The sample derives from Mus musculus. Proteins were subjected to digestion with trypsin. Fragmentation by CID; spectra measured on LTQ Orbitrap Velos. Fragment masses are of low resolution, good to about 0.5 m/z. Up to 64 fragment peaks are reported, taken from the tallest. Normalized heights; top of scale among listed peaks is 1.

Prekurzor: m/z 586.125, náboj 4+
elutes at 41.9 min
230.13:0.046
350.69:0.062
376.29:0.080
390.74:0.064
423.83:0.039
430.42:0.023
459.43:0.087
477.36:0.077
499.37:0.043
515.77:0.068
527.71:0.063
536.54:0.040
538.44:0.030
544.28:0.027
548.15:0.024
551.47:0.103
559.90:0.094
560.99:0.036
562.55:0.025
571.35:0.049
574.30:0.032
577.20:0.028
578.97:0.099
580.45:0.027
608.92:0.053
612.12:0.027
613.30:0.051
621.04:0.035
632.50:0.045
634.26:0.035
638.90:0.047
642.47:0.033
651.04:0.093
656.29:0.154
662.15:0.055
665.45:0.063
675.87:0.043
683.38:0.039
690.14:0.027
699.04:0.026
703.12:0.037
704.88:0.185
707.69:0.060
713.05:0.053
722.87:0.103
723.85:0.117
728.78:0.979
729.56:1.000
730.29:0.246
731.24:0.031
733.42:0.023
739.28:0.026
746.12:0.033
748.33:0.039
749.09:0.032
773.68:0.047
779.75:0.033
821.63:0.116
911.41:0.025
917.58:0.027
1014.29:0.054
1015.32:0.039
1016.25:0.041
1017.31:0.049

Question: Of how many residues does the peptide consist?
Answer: 15 amino acid residues.

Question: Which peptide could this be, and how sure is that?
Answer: [TMT6plex]-SINRPMLQAAIALK[TMT6plex]K[TMT6plex] - 99%

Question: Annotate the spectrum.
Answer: y1 at 376.29 | y2 at 733.42 | y4 at 917.58 | y4^2 at 459.43 | y6^2 at 551.47 | y8^2 at 651.04 | y11^2 at 821.63 | b2 at 430.42 | b3 at 544.28 | b11^2 at 713.05 | b10^2 or b14^3 at 656.29